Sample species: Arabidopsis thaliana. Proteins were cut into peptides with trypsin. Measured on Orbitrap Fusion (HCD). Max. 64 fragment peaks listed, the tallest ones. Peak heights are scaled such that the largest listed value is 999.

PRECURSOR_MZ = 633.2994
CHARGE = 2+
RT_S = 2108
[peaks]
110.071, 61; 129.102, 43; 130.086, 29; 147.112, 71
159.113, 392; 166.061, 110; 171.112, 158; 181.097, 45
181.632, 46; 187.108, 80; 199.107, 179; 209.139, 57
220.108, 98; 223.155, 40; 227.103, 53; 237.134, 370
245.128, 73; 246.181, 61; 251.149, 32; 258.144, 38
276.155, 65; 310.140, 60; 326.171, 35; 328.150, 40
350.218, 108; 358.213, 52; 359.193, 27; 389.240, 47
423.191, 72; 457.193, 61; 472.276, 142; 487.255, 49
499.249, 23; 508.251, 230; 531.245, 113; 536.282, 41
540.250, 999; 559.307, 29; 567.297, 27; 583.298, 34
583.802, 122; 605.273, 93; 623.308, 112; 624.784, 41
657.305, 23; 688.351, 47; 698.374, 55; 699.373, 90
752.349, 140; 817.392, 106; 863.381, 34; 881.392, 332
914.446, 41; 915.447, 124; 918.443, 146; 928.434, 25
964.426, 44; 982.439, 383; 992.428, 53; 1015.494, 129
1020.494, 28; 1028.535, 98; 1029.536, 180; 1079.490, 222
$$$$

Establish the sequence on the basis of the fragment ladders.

The precursor is at m/z 633.2994, its charge is 2+, and its neutral mass is 1264.584 Da.

y series | from C-terminus | start H2O + H+ (19.018):
y1 147.112: +128.094 = K
y2 276.155: +129.043 = E
y3 423.191: +147.036 = M(+15.99)
y5 623.308: +200.117 = a gap that may be L/I + S, or T + V (this step gives no order)
y6 752.349: +129.041 = E
y7 881.392: +129.043 = E
y8 982.439: +101.047 = T
y9 1079.490: +97.051 = P
Interval from the last y ion to the full peptide (MH+): 186.10 = a gap that may be S + V (this step gives no order)

These steps get as far as [186.10 Da]PTEE[200.117 Da]M(ox)EK, leaving the gaps open.

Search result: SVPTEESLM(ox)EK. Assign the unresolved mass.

SV weighs 186.100, for the gap of 186.10.
SL weighs 200.116, for the gap of 200.117.
Total: 1264.586 Da calculated, 1264.584 Da from the precursor.

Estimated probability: 0.99
Fragment ions: 147.112 [y1+], 276.155 [y2+], 423.191 [y3+], 623.308 [y5+], 752.349 [y6+], 881.392 [y7+], 982.439 [y8+], 1079.490 [y9+], 540.250 [y9++], 187.108 [b2+], 129.102 [y1-H2O+], 130.086 [y1-NH3+], 258.144 [y2-H2O+], 359.193 [y3-CH4SO+], 559.307 [y5-CH4SO+], 688.351 [y6-CH4SO+], 817.392 [y7-CH4SO+], 863.381 [y7-H2O+], 918.443 [y8-CH4SO+], 964.426 [y8-H2O+], 1015.494 [y9-CH4SO+], 508.251 [y9-CH4SO++], 531.245 [y9-H2O++], 159.113 [a2+], 624.784 [precursor-NH3++], 171.112 [int. PT-CO], 181.097 [int. PT-H2O], 199.107 [int. PT], 310.140 [int. PTE-H2O], 328.150 [int. PTE], 457.193 [int. PTEE], 657.305 [int. PTEESL]
Apparently also in the isolation window: VHISEPEPEVK/2 at m/z 632.33, with 237.134 [b2+], 246.181 [y2+], 350.218 [b3+], 472.276 [y4+], 698.374 [y6+], 914.446 [y8+]